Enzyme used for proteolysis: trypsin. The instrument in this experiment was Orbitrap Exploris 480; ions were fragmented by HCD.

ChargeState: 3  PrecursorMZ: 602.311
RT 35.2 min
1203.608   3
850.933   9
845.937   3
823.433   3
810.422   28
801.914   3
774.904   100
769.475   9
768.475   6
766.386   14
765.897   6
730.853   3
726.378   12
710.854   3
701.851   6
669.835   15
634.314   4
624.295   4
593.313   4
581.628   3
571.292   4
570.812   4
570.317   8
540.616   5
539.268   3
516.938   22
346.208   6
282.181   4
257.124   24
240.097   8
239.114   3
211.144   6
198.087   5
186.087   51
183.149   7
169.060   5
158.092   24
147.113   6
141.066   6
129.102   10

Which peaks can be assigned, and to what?
y1 = 147.11, y3 = 346.21, y5 = 624.30, y7 = 823.43, y11++ = 634.31, y12++ = 669.84, y13++ = 726.38, y14++ = 774.90, y14+++ = 516.94, y15++ = 810.42, y15+++ = 540.62, y16++ = 845.94, b2 = 186.09, b3 = 257.12, y1-H2O = 129.10, y14-H2O++ = 765.90, y14-NH3++ = 766.39, y15-NH3++ = 801.91, b2-NH3 = 169.06, b3-H2O = 239.11, b3-NH3 = 240.10, a2 = 158.09, int. PL-CO = 183.15, int. PL = 211.14, int. APL = 282.18

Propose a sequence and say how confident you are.
NAAPLANSDKAKYDAQK, very high, 99%